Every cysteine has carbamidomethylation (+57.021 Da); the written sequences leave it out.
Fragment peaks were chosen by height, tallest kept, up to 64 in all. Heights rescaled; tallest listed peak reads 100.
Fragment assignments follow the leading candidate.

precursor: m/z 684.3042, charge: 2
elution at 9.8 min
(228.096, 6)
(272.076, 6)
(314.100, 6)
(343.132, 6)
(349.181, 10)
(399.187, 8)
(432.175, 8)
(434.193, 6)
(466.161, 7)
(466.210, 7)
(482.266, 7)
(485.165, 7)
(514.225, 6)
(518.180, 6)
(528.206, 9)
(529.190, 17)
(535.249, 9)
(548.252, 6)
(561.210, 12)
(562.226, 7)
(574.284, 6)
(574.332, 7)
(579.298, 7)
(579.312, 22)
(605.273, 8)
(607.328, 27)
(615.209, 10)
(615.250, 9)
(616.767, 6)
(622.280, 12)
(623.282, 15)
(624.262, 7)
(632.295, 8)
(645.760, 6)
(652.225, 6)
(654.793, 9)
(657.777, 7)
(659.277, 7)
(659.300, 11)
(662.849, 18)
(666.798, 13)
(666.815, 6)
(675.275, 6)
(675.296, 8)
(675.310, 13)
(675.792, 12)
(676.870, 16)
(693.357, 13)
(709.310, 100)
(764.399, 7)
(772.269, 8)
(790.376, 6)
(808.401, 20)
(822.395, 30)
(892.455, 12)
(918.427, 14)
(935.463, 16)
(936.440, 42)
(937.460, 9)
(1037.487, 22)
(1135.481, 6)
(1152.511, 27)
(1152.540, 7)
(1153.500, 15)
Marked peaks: b3-NH3 = 314.100, y3 = 349.181, b4 = 432.175, b5-H2O = 528.206, b5-NH3 = 529.190, y5 = 535.249, y6 = 622.280, b6 = 659.300, precursor-H2O++ = 675.296, precursor-NH3++ = 675.792, y7 = 709.310, y8 = 822.395, y9-H2O = 918.427, y9 = 936.440, y10 = 1037.487, y11-NH3 = 1135.481, y11 = 1152.511
First choice: SQDTNLSSADSSR - 0.99
Modifications: none | Calculated mass: 1366.5961 Da | Share of listed intensity explained: 43% | Backbone bonds with an ion: 8 of 12 | Measured neutral mass: 1366.594 Da

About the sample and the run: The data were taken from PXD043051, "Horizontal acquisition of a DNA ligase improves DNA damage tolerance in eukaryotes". Species of origin: Adineta vaga. Sample details: material: whole animal soluble protein extract. Digest: trypsin. Measured on timsTOF Pro.